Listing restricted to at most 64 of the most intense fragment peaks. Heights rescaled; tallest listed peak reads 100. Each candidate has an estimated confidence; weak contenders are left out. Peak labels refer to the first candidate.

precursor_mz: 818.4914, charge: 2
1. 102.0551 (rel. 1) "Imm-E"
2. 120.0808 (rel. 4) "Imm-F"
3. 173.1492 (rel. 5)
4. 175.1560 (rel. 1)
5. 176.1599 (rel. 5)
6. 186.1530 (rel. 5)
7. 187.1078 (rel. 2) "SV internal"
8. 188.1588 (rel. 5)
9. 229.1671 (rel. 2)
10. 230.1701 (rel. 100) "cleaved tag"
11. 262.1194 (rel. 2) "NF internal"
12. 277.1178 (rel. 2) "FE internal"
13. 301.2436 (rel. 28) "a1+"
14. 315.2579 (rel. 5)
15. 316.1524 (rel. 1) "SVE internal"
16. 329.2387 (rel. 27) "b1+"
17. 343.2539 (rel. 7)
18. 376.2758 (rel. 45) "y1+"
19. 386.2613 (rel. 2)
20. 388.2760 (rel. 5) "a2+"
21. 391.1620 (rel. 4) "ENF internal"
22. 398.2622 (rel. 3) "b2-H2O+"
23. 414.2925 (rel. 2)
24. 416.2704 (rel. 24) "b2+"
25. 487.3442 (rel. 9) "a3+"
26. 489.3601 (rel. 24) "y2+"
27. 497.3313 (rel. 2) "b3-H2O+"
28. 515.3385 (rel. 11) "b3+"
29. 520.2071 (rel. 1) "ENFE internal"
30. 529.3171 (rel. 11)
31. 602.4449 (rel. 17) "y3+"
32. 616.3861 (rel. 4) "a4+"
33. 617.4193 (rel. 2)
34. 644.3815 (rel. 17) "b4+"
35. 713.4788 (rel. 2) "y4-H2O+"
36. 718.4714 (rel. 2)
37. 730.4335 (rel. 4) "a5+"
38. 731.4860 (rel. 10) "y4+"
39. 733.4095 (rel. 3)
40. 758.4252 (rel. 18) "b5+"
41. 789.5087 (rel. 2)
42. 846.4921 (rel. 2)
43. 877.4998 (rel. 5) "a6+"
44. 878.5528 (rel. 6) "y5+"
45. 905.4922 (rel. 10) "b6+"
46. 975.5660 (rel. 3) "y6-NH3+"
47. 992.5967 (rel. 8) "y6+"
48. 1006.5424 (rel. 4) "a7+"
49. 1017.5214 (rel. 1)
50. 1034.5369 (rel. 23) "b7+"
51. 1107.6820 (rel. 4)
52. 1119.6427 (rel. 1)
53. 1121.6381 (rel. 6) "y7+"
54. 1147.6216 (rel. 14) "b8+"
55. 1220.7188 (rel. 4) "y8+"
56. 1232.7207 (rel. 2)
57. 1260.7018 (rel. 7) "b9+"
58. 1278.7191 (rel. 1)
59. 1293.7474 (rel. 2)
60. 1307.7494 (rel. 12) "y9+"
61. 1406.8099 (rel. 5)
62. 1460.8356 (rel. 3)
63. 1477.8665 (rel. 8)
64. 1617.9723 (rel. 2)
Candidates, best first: {"[+229.1629]-VSVENFELLK[+229.1629]": "99%"}
Mods: a TMT 6/10/11-plex tag on the N-terminus and a TMT 6/10/11-plex tag on K10
Elemental formula: C70[13C]8H128N14[15N]2O21
Calculated monoisotopic mass: 1634.9649 Da
Mass error: +2.0 ppm
Intensity explained: 84%
Backbone bonds with an ion: 9 of 9
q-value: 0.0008
Species: Homo sapiens
Observed mass: 1634.968 Da
Order taken from the database: none

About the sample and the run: The sample was taken from Homo sapiens. Sample conditions: material: lysate mix of HEK293, K-562, HepG2 cells and placenta; method: kinobeads pull-down, TMT labelled. Digestion was done with trypsin.